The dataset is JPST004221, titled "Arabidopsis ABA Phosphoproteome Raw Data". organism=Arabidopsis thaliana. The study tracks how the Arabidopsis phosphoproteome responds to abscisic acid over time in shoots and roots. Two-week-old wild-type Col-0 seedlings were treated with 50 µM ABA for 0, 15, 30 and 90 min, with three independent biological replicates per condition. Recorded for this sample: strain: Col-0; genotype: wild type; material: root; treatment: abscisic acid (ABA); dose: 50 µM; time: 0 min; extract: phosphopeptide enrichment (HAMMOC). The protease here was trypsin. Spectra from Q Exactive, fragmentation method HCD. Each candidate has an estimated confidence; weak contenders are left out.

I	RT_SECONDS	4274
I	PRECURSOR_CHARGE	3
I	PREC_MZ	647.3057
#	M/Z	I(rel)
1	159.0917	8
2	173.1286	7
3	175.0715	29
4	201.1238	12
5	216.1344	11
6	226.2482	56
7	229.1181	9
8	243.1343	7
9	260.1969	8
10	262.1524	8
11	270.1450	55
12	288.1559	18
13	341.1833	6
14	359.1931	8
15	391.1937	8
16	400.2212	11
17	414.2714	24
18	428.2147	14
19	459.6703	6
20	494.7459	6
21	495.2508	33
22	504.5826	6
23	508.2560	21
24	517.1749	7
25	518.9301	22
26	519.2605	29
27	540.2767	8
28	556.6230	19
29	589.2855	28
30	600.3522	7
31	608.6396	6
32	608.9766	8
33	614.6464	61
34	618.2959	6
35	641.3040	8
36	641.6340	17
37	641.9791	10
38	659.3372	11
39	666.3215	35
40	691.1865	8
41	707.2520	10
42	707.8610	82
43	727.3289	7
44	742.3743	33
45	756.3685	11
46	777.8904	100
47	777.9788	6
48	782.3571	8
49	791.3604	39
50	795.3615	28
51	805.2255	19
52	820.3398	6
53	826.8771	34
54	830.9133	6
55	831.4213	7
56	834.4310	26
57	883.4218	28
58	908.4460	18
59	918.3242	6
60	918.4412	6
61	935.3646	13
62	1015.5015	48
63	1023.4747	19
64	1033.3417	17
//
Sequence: SSLAS(+79.97)PSSKPSAC(+57.02)WPGIK 0.99
Modified residues: phosphorylation on S5 and carbamidomethylation on C13 | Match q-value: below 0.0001 | Residues the ladder does not order: S7-K9, P10-S11, A12-C13, P15-G16, I17-K18
Marked peaks:
ion	m/z
imm W	159.09
internal SL-28	173.13
b2	175.07
internal SL	201.12
internal SK	216.13
y2	260.20
b3-18	270.15
b3	288.16
b4-18	341.18
b4	359.19
internal PSSK	400.22
y4	414.27
b5-98	428.21
y9^2	508.26
y16^3	589.29
y5	600.35
p-98^3	614.65
y17^3	618.30
p-18^3	641.30
p-17^3	641.63
y12^2	659.34
y13^2	707.86
y14-98^2	742.37
y15-98^2	777.89
y14-18^2	782.36
y14^2	791.36
y15^2	826.88
y7	831.42
y16-98^2	834.43
y16^2	883.42
y9	1015.50